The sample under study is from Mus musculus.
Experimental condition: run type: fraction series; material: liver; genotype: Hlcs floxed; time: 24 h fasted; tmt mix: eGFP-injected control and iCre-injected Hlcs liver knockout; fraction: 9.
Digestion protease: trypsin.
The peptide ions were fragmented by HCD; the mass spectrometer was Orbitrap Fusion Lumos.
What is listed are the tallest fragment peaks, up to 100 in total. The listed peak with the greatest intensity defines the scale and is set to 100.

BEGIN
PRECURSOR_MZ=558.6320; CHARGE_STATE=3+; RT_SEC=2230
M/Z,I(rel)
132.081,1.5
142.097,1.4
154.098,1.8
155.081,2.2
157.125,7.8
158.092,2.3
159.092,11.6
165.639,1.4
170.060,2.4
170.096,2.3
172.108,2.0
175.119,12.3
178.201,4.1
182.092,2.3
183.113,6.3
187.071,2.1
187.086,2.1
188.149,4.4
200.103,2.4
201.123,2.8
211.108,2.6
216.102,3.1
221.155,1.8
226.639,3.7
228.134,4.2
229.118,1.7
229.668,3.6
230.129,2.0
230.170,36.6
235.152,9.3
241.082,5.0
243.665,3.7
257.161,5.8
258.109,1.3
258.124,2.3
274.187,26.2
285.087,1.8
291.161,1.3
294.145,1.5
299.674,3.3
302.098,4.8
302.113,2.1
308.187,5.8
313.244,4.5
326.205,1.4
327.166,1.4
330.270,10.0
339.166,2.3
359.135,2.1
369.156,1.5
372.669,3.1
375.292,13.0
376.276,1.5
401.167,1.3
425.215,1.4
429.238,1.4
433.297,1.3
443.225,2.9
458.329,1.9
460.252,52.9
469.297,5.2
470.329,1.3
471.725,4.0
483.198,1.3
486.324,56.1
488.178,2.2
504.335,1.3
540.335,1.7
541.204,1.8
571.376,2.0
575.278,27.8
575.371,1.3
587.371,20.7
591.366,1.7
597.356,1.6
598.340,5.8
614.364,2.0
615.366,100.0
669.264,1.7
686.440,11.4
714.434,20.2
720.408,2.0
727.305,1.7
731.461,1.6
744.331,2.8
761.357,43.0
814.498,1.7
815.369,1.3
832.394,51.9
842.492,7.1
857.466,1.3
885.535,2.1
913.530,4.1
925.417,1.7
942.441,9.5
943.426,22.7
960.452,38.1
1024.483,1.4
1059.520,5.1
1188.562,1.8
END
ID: K(+229.16)QEVQAWDGEVR
Confidence: 0.95
Modified residues: a TMT 6/10/11-plex tag on K1
Monoisotopic mass: 1672.8736 Da
Bonds covered: 9 of 11
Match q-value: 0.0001
Protein match: Ubiquitin carboxyl-terminal hydrolase 5 (Usp5, P56399)
Position in protein: 163-174
Precursor neutral mass: 1672.874 Da
Order not fixed by the main ion series: K1-Q2, G9-E10
Interpreted peaks: 158.092 (y1-NH3) | 159.092 (imm. W) | 172.108 (internal QA-CO) | 175.119 (y1) | 187.071 (internal GE) | 200.103 (internal QA) | 201.123 (internal EV-CO) | 211.108 (internal EV-H2O) | 228.134 (internal VQ) | 229.118 (internal EV) | 230.129 (internal AW-CO) | 230.170 (intact tag) | 235.152 (b2-NH3 2+) | 243.665 (b2 2+) | 257.161 (y2-NH3) | 258.109 (internal QE) | 258.124 (internal AW) | 274.187 (y2) | 299.674 (b3-NH3 2+) | 302.098 (internal DGE) | 302.113 (internal WD) | 308.187 (b3 2+) | 330.270 (a1) | 359.135 (internal WDG) | 372.669 (y6-NH3 2+) | 401.167 (internal DGEV) | 443.225 (y4-NH3) | 458.329 (a2) | 460.252 (y4) | 469.297 (b2-NH3) | 471.725 (y8-H2O 2+) | 486.324 (b2) | 488.178 (internal WDGE) | 575.278 (y5) | 587.371 (a3) | 597.356 (b3-H2O) | 598.340 (b3-NH3) | 615.366 (b3) | 686.440 (a4) | 714.434 (b4) | 744.331 (y6-NH3) | 761.357 (y6) | 814.498 (a5) | 815.369 (y7-NH3) | 832.394 (y7) | 842.492 (b5) | 885.535 (a6) | 913.530 (b6) | 942.441 (y8-H2O) | 943.426 (y8-NH3) | 960.452 (y8) | 1059.520 (y9) | 1188.562 (y10)